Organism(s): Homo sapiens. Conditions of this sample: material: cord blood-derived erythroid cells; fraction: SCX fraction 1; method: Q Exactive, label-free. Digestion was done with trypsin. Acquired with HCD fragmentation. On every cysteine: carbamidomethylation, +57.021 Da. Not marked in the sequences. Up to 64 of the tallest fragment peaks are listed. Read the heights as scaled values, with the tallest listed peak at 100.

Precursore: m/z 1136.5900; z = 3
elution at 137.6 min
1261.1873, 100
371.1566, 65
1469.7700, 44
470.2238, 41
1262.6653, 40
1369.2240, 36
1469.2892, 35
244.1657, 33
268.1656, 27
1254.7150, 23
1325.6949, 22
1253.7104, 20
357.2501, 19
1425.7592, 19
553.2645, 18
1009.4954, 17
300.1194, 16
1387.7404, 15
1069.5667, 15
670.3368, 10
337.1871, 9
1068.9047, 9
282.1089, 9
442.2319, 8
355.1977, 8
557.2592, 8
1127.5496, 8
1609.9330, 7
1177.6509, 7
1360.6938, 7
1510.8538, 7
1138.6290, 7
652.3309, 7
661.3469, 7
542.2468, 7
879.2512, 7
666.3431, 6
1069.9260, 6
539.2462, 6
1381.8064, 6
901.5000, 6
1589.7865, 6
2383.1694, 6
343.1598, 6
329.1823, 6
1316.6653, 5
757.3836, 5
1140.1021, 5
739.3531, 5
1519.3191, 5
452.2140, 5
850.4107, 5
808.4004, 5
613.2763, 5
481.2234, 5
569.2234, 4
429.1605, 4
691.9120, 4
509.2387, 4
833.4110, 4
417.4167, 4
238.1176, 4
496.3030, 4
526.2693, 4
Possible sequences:
#1 DSPAVSLSEPATQQASLDVEKPVGVAASLSDIPK isolated at M+1: high
Chemical formula: C147H244N38O54
Bonds covered: 15 of 33
Residues whose order the peaks leave open: D1-S2, P10-D18, P22-V25, A26-D31, P33-K34
What each peak is: {"y2": 244.1657, "PAV internal": 268.1656, "b3-H2O": 282.1089, "b3": 300.1194, "VAAS internal": 329.1823, "EKP-H2O internal": 337.1871, "a4": 343.1598, "EKP internal": 355.1977, "y3": 357.2501, "b4": 371.1566, "a5": 442.2319, "b5-H2O": 452.2140, "b5": 470.2238, "b6-H2O": 539.2462, "b6": 557.2592, "b7-H2O": 652.3309, "b7": 670.3368, "b8-H2O": 739.3531, "b8": 757.3836, "y9": 901.5000, "y32+++": 1068.9047, "y12-H2O": 1138.6290, "y13": 1253.7104, "y13 isotope": 1254.7150, "y25++": 1261.1873, "y26++": 1325.6949, "y27-NH3++": 1360.6938, "y27++": 1369.2240, "y14": 1381.8064, "y28++": 1425.7592, "y29++": 1469.2892, "y15": 1510.8538, "y16": 1609.9330}